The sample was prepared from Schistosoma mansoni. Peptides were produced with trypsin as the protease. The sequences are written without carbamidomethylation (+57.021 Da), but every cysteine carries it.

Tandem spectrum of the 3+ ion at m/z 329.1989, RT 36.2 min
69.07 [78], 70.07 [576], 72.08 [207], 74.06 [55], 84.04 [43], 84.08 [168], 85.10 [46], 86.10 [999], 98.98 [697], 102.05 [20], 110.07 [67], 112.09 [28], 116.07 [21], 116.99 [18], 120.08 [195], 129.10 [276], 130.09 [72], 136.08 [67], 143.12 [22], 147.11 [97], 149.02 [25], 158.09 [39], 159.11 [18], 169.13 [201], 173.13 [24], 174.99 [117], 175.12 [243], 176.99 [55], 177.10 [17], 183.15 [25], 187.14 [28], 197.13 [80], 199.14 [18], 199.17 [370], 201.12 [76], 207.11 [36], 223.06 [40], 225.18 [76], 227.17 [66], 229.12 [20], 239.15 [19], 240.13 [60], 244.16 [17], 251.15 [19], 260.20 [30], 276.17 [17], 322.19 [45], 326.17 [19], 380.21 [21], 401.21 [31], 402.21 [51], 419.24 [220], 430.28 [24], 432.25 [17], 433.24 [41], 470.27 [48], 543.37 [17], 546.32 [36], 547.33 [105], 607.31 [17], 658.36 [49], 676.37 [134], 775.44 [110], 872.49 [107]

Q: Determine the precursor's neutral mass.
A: 984.575 Da, the result of (m/z minus 1.00728) times 3.

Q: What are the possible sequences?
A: {"LPVEKPFR": "99%"}

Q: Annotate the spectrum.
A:
175.12 → y1
322.19 → y2
419.24 → y3
547.33 → y4
676.37 → y5
775.44 → y6
872.49 → y7
158.09 → y1-NH3
402.21 → y3-NH3
183.15 → a2
169.13 → int(PV-CO)
197.13 → int(PV)
201.12 → int(VE-CO)
229.12 → int(VE)
326.17 → int(PVE)
70.07 → immonium P
72.08 → immonium V
84.04 → immonium E-H2O
84.08 → immonium K-NH3
86.10 → immonium L/I
102.05 → immonium E
112.09 → immonium R-NH3
120.08 → immonium F

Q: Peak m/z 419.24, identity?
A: The annotation at m/z 419.24 is y3, which stands for the last 3 residues (PFR), charge 1+.

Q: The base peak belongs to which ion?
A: m/z 86.10: immonium L/I, the immonium ion of leucine or isoleucine.